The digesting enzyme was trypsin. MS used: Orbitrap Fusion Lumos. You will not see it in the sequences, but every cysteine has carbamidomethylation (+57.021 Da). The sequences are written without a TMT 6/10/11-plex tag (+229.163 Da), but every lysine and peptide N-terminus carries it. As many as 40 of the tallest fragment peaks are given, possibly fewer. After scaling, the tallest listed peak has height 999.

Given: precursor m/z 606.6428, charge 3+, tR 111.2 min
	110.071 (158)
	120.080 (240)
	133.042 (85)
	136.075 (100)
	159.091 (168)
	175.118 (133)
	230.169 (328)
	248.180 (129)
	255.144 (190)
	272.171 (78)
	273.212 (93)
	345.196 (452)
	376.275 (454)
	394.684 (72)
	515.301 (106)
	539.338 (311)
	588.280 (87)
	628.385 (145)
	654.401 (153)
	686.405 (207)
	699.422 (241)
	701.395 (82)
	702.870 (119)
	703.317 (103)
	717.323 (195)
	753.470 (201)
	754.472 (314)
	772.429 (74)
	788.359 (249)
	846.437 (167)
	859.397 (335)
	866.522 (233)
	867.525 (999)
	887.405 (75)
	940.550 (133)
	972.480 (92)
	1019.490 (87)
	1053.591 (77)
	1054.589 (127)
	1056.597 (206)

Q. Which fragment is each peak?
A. 376.275 = y1 | 345.196 = b1 | 859.397 = b6 | 230.169 = intact tag | 539.338 = y2 | 788.359 = b5 | 120.080 = imm. F | 686.405 = y3 | 717.323 = b4 | 846.437 = y4 | 136.075 = imm. Y | 972.480 = b7 | 588.280 = b3 | 133.042 = imm. C(cam)

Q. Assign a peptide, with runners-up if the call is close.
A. DDQEAALCFYK
ID confidence: very strong

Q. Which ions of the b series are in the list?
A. b1, b3, b4, b5, b6 and b7.

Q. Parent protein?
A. Integrin beta (ITGB5, A0ABI7ZKX3), residues 676 to 686.

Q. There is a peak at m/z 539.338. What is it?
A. m/z 539.338: y2, the last 2 residues (YK), charge 1+.

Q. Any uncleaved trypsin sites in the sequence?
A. No missed sites.